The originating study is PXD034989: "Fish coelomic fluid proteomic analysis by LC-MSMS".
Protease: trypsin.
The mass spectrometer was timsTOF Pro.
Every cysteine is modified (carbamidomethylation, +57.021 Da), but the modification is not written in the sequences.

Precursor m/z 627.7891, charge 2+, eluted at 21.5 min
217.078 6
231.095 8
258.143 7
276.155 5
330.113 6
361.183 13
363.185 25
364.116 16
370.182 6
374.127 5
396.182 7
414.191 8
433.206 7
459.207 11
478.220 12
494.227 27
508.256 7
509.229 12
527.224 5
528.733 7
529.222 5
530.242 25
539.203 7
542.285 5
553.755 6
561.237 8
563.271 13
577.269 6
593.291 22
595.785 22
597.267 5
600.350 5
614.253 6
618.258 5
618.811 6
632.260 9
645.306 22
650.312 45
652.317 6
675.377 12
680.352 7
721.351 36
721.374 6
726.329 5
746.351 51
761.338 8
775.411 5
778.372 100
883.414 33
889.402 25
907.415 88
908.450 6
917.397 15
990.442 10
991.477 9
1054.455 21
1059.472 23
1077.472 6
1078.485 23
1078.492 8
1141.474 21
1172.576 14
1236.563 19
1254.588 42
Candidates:
1. LSM(ox)EGAGVMSEK, almost certain
Mods: oxidation on M3
Chemical formula: C50H87N13O20S2
Theoretical neutral mass: 1253.5632 Da
Mass error: +0.4 ppm
Intensity explained: 47%
Bonds covered: 10 of 11
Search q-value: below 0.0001
Protein match: Transglutaminase-like domain-containing protein (LOC116057795, A0A8C9YM72)
Position in protein: 603-614
Matched peaks: 258.143 (y2-H2O), 276.155 (y2), 361.183 (y7++), 363.185 (y3), 364.116 (int. SM(ox)E), 494.227 (y4), 593.291 (y5), 595.785 (precursor-CH4SO++), 650.312 (y6), 721.351 (y7), 761.338 (b8), 778.372 (y8), 889.402 (y9-H2O), 907.415 (y9), 1054.455 (y10), 1141.474 (y11)